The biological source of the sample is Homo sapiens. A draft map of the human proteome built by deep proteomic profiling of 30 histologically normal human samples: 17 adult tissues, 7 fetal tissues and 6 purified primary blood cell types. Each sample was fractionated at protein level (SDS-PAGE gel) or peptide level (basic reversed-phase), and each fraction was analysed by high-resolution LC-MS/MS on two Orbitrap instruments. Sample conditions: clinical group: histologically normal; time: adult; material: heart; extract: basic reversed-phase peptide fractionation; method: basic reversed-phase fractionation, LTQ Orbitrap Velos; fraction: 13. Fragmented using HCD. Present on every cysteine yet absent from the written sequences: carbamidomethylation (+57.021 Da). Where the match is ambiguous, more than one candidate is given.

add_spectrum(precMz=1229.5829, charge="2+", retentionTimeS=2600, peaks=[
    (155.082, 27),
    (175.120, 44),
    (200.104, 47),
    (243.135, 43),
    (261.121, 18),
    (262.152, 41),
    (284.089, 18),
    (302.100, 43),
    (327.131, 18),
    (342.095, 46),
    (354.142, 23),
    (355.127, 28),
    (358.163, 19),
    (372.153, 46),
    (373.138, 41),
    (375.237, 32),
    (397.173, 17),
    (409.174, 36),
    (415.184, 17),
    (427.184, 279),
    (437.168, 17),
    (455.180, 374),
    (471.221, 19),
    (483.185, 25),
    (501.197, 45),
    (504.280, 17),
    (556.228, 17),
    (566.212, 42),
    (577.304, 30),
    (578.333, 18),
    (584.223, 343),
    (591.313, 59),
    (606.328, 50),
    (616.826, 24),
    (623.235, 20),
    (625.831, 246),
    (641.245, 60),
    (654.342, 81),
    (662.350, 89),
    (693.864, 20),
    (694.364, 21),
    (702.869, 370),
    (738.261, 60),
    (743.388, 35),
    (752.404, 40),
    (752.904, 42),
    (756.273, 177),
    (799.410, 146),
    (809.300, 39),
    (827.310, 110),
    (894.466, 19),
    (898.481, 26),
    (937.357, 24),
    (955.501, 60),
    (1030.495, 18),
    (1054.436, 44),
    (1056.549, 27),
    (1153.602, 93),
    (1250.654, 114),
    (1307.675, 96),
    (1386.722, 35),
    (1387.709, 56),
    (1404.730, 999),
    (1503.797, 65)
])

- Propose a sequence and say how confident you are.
  * [-17.0265]-QDDLEGDAQVPGPPTGVHASEISR | 0.99

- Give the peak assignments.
  int PG (155.082); y1 (175.120); int AQ (200.104); int LE (243.135); y2 (262.152); int EGD-H2O (284.089); int EGD (302.100); b3 (342.095); int DLE (358.163); int GDAQ (372.153); int EGDA (373.138); y3 (375.237); int DLEG (415.184); a4 (427.184); b4-H2O (437.168); b4 (455.180); y4 (504.280); a5 (556.228); b5-H2O (566.212); b5 (584.223); y5 (591.313); y12-H2O++ (616.826); b6-H2O (623.235); y12++ (625.831); b6 (641.245); y13++ (654.342); y6 (662.350); y14-H2O++ (693.864); y14-H2O++ 13C (694.364); y14++ (702.869); b7-H2O (738.261); y15++ (752.404); y15++ 13C (752.904); b7 (756.273); y7 (799.410); b8-H2O (809.300); b8 (827.310); y8 (898.481); b9-H2O (937.357); y9 (955.501); b10 (1054.436); y10 (1056.549); y11 (1153.602); y12 (1250.654); y13 (1307.675); y14-H2O (1386.722); y14-NH3 (1387.709); y14 (1404.730); y15 (1503.797)

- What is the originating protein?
  Myomesin-2 (MYOM2, P54296), residues 501 to 524.

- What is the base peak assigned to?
  m/z 1404.730: y14, the last 14 residues (PGPPTGVHASEISR), charge 1+.

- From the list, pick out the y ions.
  y1, y2, y3, y4, y5, y6, y7, y8, y9, y10, y11, y12, y13, y14 and y15.